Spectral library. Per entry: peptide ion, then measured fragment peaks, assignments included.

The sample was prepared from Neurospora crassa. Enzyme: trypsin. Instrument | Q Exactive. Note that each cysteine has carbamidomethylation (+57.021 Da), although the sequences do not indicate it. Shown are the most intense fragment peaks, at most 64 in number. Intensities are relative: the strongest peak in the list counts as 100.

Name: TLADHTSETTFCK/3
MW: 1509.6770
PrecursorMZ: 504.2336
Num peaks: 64
101.072 18
102.055 3 imm(E)
110.072 30 imm(H)
120.081 21 imm(F)
129.103 36 y1-H2O
130.086 11 y1-NH3
133.043 16 imm(C(cam))
136.076 8
142.123 4
143.118 7
147.113 19 y1
156.076 3
158.092 4
169.097 4
169.134 4
171.149 9
175.120 17
185.165 76
187.144 100 a2
213.160 26
215.139 9 b2
216.097 4
218.151 7
225.098 3
240.134 3
242.078 4
245.125 4
253.094 9
262.141 4
289.134 4 y2-H2O
290.116 3 y2-NH3
306.119 9
307.144 30 y2
312.230 3
324.131 11 int ADH
349.175 3
381.153 3
436.205 7
450.127 3
454.212 8 y3
458.274 3
468.254 9
485.282 16
486.276 8
494.196 4
510.264 3
545.288 13
546.741 4 y9-H2O 2+
555.259 8 y4
564.280 4
569.309 3
596.235 21
623.239 3
632.329 4
641.248 3
648.776 3 y11 2+
656.302 4 y5
677.364 3
695.303 15
776.355 3
785.335 3 y6
794.372 33
872.376 10 y7
973.418 9 y8
Match confidence: very strong

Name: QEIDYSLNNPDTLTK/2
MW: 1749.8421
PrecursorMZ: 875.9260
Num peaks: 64
101.072 16 a1
129.066 11
129.103 44 y1-H2O
130.087 20 y1-NH3
136.076 42 imm(Y)
147.113 29 y1
159.092 18
167.082 9
175.120 9
187.145 25 int TL-CO
195.076 27
204.135 9
212.103 43 int NP
213.087 39 int PD
215.139 24 int TL
229.118 50 int ID
230.114 60 a2
230.151 11 y2-H2O
234.124 12
240.098 60 b2-H2O
240.135 7
241.082 32 b2-NH3
246.181 9
248.161 50 y2
251.103 23 int YS
251.150 53
258.109 87 b2
279.098 10 int DY
296.125 23 int PDT-H2O
308.161 12
314.136 20 int PDT
326.172 22
348.120 14
353.182 21 b3-H2O
354.166 30 b3-NH3
361.245 17 y3
363.188 12
364.235 25
371.193 23 b3
401.181 9
423.190 20
462.292 49 y4
468.209 50 b4-H2O
469.195 58 b4-NH3
510.255 11
631.275 10 b5-H2O
656.367 16 y6-H2O
662.348 9
674.373 100 y6
700.291 10
701.282 10
788.416 30 y7
799.371 8
902.458 32 y8
903.448 12
945.423 14
1015.553 20
1044.567 16
1045.548 8
1059.467 10 b9-H2O
1085.554 9 y10-NH3
1102.572 37 y10
1265.624 13
1380.638 12
Match confidence: very strong